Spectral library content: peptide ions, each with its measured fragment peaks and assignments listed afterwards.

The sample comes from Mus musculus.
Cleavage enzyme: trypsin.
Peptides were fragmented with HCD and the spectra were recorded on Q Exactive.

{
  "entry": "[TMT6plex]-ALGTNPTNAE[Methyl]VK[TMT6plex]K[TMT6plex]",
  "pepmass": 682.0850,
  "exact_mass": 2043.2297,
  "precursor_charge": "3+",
  "Mz": [158.136,171.112,173.150,175.156,176.160,188.160,230.170,232.880,273.213,301.207,313.151,330.269,331.217,335.135,376.276,377.284,384.187,386.298,414.291,433.752,471.313,488.335,523.851,544.367,554.345,572.361,580.876,631.396,649.390,658.408,672.896,676.410,678.987,679.924,686.404,733.533,736.945,737.451,767.236,815.979,832.603,834.980,864.024,872.520,873.035,884.505,908.033,935.050,935.547,943.562,944.057,975.662,1046.698,1069.576,1160.743,1201.709,1202.713,1204.721,1206.680,1212.645,1262.783,1358.841,1514.641,1820.717],
  "rel": [3.43,3.99,4.40,3.91,6.02,4.98,100.00,3.39,21.76,41.26,5.80,4.09,3.57,3.47,28.96,4.28,4.42,8.31,18.46,5.06,19.59,4.67,5.36,6.66,4.22,24.63,6.76,5.05,3.84,9.96,3.81,6.50,3.63,28.32,58.43,15.24,4.19,5.78,3.82,7.14,12.33,3.42,3.56,6.93,4.30,3.94,6.35,3.64,7.81,9.30,29.68,9.78,7.13,6.46,11.19,5.87,6.02,4.92,5.71,8.20,4.15,11.32,6.47,5.88],
  "assignment": ["","internal LG","","","","","tag ion","","a1","b1","internal TNP","","","","y1","y1+i","internal PTNA","a2","b2","","b3","y4(2+)","y5(2+)","a4","b4-H2O","b4","y6(2+)","y7(2+)","","a5","","precursor-NH3(3+)","","y8(2+)","b5","y2","y9(2+)","y9(2+)+i","","y11(2+)","y3","b12(2+)","","y12(2+)","y12(2+)+i","b7","","","","","","y4","y5","b9","y6","","","","","b10","","y8","",""]
}
How sure: fairly confident, 90%